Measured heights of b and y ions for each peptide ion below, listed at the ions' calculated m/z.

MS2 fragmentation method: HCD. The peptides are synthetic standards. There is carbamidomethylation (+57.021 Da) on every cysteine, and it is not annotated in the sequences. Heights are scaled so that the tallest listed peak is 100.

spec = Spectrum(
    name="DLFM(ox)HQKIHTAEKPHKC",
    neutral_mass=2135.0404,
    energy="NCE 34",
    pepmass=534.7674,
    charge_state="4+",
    productMz=np.array([179.048, 222.605, 229.118, 271.131, 307.143, 335.179, 369.850, 376.187, 399.700, 407.545, 435.219, 444.202, 450.243, 458.721, 485.742, 492.930, 515.263, 532.605, 538.616, 541.255, 554.272, 583.792, 587.628, 610.642, 610.814, 634.316, 636.650, 653.340, 669.350, 669.835, 674.345, 674.861, 734.356, 738.891, 798.393, 807.420, 869.430, 970.477, 1107.536]),
    intensity=np.array([100.00, 1.00, 45.00, 43.99, 48.00, 6.00, 11.00, 13.00, 3.00, 3.00, 6.00, 20.00, 4.00, 2.00, 24.00, 3.00, 7.00, 15.00, 42.99, 50.98, 28.00, 7.00, 22.00, 3.00, 7.00, 6.00, 60.01, 8.00, 7.00, 3.00, 4.00, 6.00, 5.00, 8.00, 10.00, 14.00, 9.00, 8.00, 2.00]),
    ann=["y1", "y3++", "b2", "y4++", "y2", "y5++", "y9+++", "b3", "y6++", "y10+++", "y7++", "y3", "y11+++", "b7++", "y8++", "y12+++", "b8++", "b13+++", "y13+++", "y4", "y9++", "b9++", "y14+++", "b15+++", "y10++", "b10++", "y15+++", "b16+++", "y5", "b11++", "y16+++", "y11++", "b12++", "y12++", "y6", "y13++", "y7", "y8", "y9"]
)

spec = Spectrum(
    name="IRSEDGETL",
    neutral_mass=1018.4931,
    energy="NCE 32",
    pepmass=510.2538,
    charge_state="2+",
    productMz=np.array([132.102, 233.150, 270.192, 329.661, 394.183, 444.707, 486.267, 601.294, 658.315, 787.358, 888.406]),
    intensity=np.array([30.00, 39.99, 3.00, 2.00, 3.00, 5.00, 7.00, 29.00, 27.00, 100.00, 29.00]),
    ann=["y1", "y2", "b2", "b6++", "b7++", "b8++", "b4", "b5", "b6", "b7", "b8"]
)

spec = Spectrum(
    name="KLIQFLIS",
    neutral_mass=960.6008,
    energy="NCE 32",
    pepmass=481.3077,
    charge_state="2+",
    productMz=np.array([106.050, 219.134, 242.186, 315.702, 355.270, 483.329, 630.397, 743.481, 856.565]),
    intensity=np.array([37.99, 28.00, 4.00, 1.00, 12.00, 30.00, 100.00, 85.99, 9.00]),
    ann=["y1", "y2", "b2", "b5++", "b3", "b4", "b5", "b6", "b7"]
)

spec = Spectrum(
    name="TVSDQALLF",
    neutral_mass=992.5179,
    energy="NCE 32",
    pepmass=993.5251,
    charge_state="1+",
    productMz=np.array([166.086, 201.123, 279.170, 288.155, 403.182, 531.241, 602.278, 715.362, 828.446]),
    intensity=np.array([2.00, 52.00, 12.00, 20.00, 24.00, 28.00, 100.00, 32.01, 6.00]),
    ann=["y1", "b2", "y2", "b3", "b4", "b5", "b6", "b7", "b8"]
)

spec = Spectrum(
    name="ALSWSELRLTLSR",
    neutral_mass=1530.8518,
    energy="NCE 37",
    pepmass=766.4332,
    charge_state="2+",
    productMz=np.array([175.119, 185.128, 262.151, 272.160, 375.235, 429.780, 476.283, 494.301, 537.817, 589.367, 630.857, 674.373, 730.915, 943.500, 1056.584, 1157.631, 1270.715, 1357.747]),
    intensity=np.array([100.00, 62.99, 17.00, 30.00, 9.00, 50.98, 18.99, 5.00, 4.00, 34.01, 15.00, 26.00, 5.00, 13.00, 4.00, 9.00, 5.00, 18.99]),
    ann=["y1", "b2", "y2", "b3", "y3", "y7++", "y4", "y8++", "y9++", "y5", "y10++", "y11++", "y12++", "b8", "b9", "b10", "b11", "b12"]
)